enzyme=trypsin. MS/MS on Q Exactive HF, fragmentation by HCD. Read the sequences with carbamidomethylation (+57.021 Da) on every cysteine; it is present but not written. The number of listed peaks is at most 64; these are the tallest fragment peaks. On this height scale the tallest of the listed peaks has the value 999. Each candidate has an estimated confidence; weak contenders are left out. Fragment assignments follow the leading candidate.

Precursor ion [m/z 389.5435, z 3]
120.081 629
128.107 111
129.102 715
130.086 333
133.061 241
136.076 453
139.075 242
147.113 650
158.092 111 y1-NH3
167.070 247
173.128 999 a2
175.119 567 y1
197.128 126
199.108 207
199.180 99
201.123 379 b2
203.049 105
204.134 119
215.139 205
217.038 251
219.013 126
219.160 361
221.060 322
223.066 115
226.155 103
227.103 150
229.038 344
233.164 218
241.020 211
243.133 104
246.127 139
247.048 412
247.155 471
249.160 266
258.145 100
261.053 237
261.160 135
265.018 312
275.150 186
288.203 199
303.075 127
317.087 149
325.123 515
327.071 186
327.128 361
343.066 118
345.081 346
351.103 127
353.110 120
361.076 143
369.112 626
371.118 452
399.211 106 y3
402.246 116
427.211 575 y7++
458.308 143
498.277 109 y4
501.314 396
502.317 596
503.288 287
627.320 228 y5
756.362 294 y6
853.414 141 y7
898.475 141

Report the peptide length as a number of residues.
Peptide length = 10 residues.

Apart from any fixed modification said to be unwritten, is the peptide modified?
No modification to report.

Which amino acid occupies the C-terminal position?
Arginine (R)

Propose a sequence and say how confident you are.
1. TVLPEEVHSR (secure)

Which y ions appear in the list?
y1, y3, y4, y5, y6 and y7.

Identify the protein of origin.
Transportin-3 (TNPO3, Q9Y5L0), residues 148 to 157.

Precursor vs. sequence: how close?
Since the calculated m/z is 389.5437, the error works out to -0.4 ppm.